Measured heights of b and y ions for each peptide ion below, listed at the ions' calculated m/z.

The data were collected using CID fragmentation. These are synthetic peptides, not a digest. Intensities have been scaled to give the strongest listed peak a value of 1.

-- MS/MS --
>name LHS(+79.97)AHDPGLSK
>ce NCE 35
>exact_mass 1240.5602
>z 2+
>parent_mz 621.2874
# Mass, relative abundance, label
234.145, 0.04, y2
251.150, 0.13, b2
418.149, 0.01, b3
419.666, 0.01, b7^2
489.186, 0.02, b4
496.216, 0.12, y9^2
501.303, 1.00, y5
504.719, 0.01, b9^2
548.235, 0.04, b10^2
564.745, 0.06, y10^2
616.330, 0.02, y6
626.245, 0.01, b5
741.272, 0.57, b6
753.389, 0.04, y7
824.426, 0.09, y8
838.324, 0.01, b7
991.424, 0.10, y9
1008.430, 0.03, b9
1095.462, 0.02, b10

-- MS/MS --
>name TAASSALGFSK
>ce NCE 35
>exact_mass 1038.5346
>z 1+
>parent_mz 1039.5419
# Mass, relative abundance, label
331.161, 0.04, b4
381.213, 0.19, y3
418.193, 0.03, b5
438.235, 1.00, y4
489.230, 0.07, b6
551.319, 0.87, y5
602.314, 0.11, b7
622.356, 0.43, y6
659.336, 0.12, b8
709.388, 0.38, y7
796.420, 0.57, y8
806.404, 0.19, b9
867.457, 0.62, y9
893.436, 0.17, b10
938.494, 0.08, y10

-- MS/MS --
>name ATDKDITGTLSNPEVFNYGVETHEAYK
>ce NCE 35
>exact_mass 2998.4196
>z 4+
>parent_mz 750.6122
# Mass, relative abundance, label
416.214, 0.01, b4
452.225, 0.01, b9^2
486.561, 0.01, y12^3
508.767, 0.03, b10^2
552.283, 0.06, b11^2
594.949, 0.35, y15^3
598.783, 0.01, y10^2
609.304, 0.07, b12^2
632.964, 0.07, y16^3
644.325, 0.04, b6
657.830, 0.04, b13^2
661.974, 0.02, y17^3
699.669, 0.04, y18^3
722.352, 0.01, b14^2
729.338, 0.07, y12^2
733.352, 0.04, y19^3
778.873, 0.07, y13^2
786.041, 0.01, y21^3
802.394, 0.02, b8
843.394, 0.04, y14^2
873.745, 0.02, b24^3
877.405, 0.01, y7
891.920, 1.00, y15^2
903.442, 0.07, b9
904.777, 0.03, y24^3
943.119, 0.03, y25^3
948.942, 0.22, y16^2
976.473, 0.04, y8
976.801, 0.01, y26^3
983.973, 0.04, b18^2
992.458, 0.38, y17^2
1016.526, 0.04, b10
1049.000, 0.04, y18^2
1103.558, 0.02, b11
1128.034, 0.02, y20^2
1217.601, 0.03, b12

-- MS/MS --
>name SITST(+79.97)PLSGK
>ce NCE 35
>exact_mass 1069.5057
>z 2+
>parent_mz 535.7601
# Mass, relative abundance, label
201.123, 0.25, b2
204.134, 0.02, y2
291.166, 0.09, y3
302.171, 0.09, b3
341.662, 0.01, y6^2
389.203, 0.04, b4
404.250, 0.02, y4
435.702, 0.51, y8^2
492.244, 0.05, y9^2
501.303, 0.14, y5
682.317, 0.08, y6
769.349, 0.18, y7
780.354, 0.03, b7
867.386, 0.01, b8
870.397, 1.00, y8
924.407, 0.01, b9

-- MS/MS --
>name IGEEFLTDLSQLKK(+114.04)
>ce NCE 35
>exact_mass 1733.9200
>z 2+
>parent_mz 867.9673
# Mass, relative abundance, label
261.156, 0.13, y1
300.155, 0.03, b3
389.251, 0.29, y2
429.198, 0.12, b4
473.272, 0.03, y7^2
502.335, 0.22, y3
576.266, 0.17, b5
580.338, 0.02, y9^2
630.393, 0.12, y4
653.872, 0.03, y10^2
689.350, 0.15, b6
717.425, 0.69, y5
718.393, 0.19, y11^2
737.893, 0.06, b13^2
782.914, 0.07, y12^2
790.398, 0.05, b7
811.425, 0.37, y13^2
830.509, 0.48, y6
905.425, 0.21, b8
945.536, 0.54, y7
1018.509, 0.17, b9
1046.584, 1.00, y8
1105.541, 0.05, b10
1159.668, 0.48, y9
1233.600, 0.09, b11
1306.737, 0.24, y10
1346.684, 0.22, b12
1435.779, 0.04, y11
1474.779, 0.12, b13

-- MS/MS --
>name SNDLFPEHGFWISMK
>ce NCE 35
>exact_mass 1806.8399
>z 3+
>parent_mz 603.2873
# Mass, relative abundance, label
202.082, 0.05, b2
317.109, 0.12, b3
365.185, 0.01, y3
430.193, 0.08, b4
470.712, 0.02, b8^2
499.222, 0.02, b9^2
503.252, 0.06, y8^2
567.774, 0.06, y9^2
572.757, 0.05, b10^2
577.262, 0.12, b5
616.300, 0.53, y10^2
664.349, 0.01, y5
665.796, 0.01, b11^2
674.314, 0.02, b6
689.834, 1.00, y11^2
746.376, 0.26, y12^2
803.890, 0.92, y13^2
811.417, 0.02, y6
831.375, 0.02, b14^2
860.911, 0.02, y14^2
868.439, 0.03, y7
1005.497, 0.01, y8

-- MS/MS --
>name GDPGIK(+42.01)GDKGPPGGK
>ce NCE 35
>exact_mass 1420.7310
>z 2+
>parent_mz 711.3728
# Mass, relative abundance, label
440.214, 0.02, b5
455.261, 0.01, y5
512.283, 0.02, y6
610.320, 0.04, b6
625.349, 1.00, y13^2
640.378, 0.03, y7
782.368, 0.01, b8
812.426, 0.03, y9
982.532, 0.03, y10

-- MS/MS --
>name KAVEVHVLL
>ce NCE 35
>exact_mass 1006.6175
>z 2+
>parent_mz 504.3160
# Mass, relative abundance, label
245.186, 0.14, y2
299.208, 0.01, b3
332.692, 0.25, b6^2
344.254, 0.02, y3
382.227, 0.67, b7^2
428.250, 0.03, b4
438.769, 1.00, b8^2
481.313, 0.11, y4
527.319, 0.07, b5
580.382, 0.04, y5
664.378, 0.20, b6
709.424, 0.02, y6
763.446, 0.33, b7
808.493, 0.04, y7
876.530, 0.02, b8
879.530, 0.09, y8

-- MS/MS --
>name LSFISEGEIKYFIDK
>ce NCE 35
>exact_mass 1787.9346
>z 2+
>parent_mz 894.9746
# Mass, relative abundance, label
262.140, 0.12, y2
348.192, 0.18, b3
375.224, 0.22, y3
461.276, 0.08, b4
522.292, 0.41, y4
528.292, 0.20, y8^2
548.308, 0.06, b5
552.800, 0.06, b10^2
556.803, 0.06, y9^2
621.324, 0.06, y10^2
634.332, 0.04, b11^2
664.840, 0.53, y11^2
677.350, 0.10, b6
685.356, 0.71, y5
707.866, 0.10, b12^2
721.382, 0.55, y12^2
734.372, 0.12, b7
764.408, 0.08, b13^2
794.917, 0.14, y13^2
813.451, 0.63, y6
821.922, 0.10, b14^2
838.432, 0.18, y14^2
863.415, 1.00, b8
926.535, 0.33, y7
976.499, 0.14, b9
1055.577, 0.12, y8
1104.594, 0.06, b10
1112.599, 0.84, y9
1241.641, 0.29, y10
1267.657, 0.16, b11
1328.673, 0.73, y11
1414.725, 0.10, b12
1441.757, 0.08, y12
1527.809, 0.06, b13
1642.836, 0.10, b14

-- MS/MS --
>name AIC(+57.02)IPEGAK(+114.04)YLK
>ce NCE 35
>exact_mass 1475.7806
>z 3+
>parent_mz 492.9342
# Mass, relative abundance, label
185.128, 0.06, b2
345.159, 0.04, b3
397.232, 0.03, y6^2
423.260, 0.03, y3
458.243, 0.02, b4
510.280, 0.17, y8^2
566.822, 0.12, y9^2
646.837, 1.00, y10^2
665.398, 0.02, y4
703.379, 0.01, y11^2
741.360, 0.01, b7
793.457, 0.01, y6
1019.552, 0.08, y8

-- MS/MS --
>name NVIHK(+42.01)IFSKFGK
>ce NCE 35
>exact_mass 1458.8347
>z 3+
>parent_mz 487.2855
# Mass, relative abundance, label
214.119, 0.11, b2
327.203, 0.04, b3
351.203, 0.03, y3
357.203, 0.03, y6^2
464.262, 0.01, b4
479.298, 0.01, y4
498.797, 0.05, y8^2
566.330, 0.06, y5
567.327, 0.34, y9^2
623.869, 1.00, y10^2
628.861, 0.07, b10^2
634.367, 0.01, b5
657.372, 0.02, b11^2
673.403, 0.06, y11^2
713.398, 0.10, y6
747.451, 0.04, b6
826.482, 0.01, y7
996.588, 0.01, y8

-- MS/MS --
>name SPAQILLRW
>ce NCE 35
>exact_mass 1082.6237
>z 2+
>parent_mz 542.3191
# Mass, relative abundance, label
185.092, 0.08, b2
205.097, 0.25, y1
256.129, 0.09, b3
361.198, 0.38, y2
384.188, 0.32, b4
414.758, 0.03, y6^2
440.274, 1.00, b8^2
450.277, 0.05, y7^2
474.282, 0.35, y3
497.272, 0.28, b5
498.803, 0.22, y8^2
587.366, 0.50, y4
610.356, 0.16, b6
700.450, 0.42, y5
723.440, 0.17, b7
828.509, 0.18, y6
879.541, 0.64, b8
899.546, 0.16, y7

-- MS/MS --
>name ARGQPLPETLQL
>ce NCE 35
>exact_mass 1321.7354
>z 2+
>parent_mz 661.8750
# Mass, relative abundance, label
260.160, 0.09, y2
373.245, 0.02, y3
413.226, 0.23, b4
474.292, 0.04, y4
475.756, 0.08, b9^2
510.278, 0.03, b5
532.298, 0.21, b10^2
596.328, 0.77, b11^2
603.335, 0.01, y5
623.362, 1.00, b6
700.388, 0.70, y6
720.415, 0.02, b7
849.458, 0.11, b8
910.524, 0.16, y8
950.505, 0.11, b9
1038.583, 0.03, y9
1063.589, 0.36, b10
1095.604, 0.03, y10

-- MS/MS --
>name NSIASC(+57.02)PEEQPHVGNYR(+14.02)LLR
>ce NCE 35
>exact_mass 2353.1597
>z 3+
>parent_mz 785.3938
# Mass, relative abundance, label
315.166, 0.06, b3
386.203, 0.03, b4
453.269, 0.03, y7^2
473.235, 0.02, b5
502.804, 0.02, y8^2
619.859, 0.09, y10^2
633.266, 0.03, b6
675.791, 0.01, b12^2
683.889, 0.05, y11^2
725.325, 0.01, b13^2
730.319, 0.01, b7
734.467, 0.01, y5
748.410, 0.05, y12^2
753.836, 0.14, b14^2
812.931, 0.02, y13^2
861.458, 0.69, y14^2
941.473, 0.28, y15^2
977.447, 0.02, b17^2
984.989, 0.54, y16^2
988.404, 0.01, b9
1020.508, 1.00, y17^2
1077.050, 0.12, y18^2
1213.515, 0.02, b11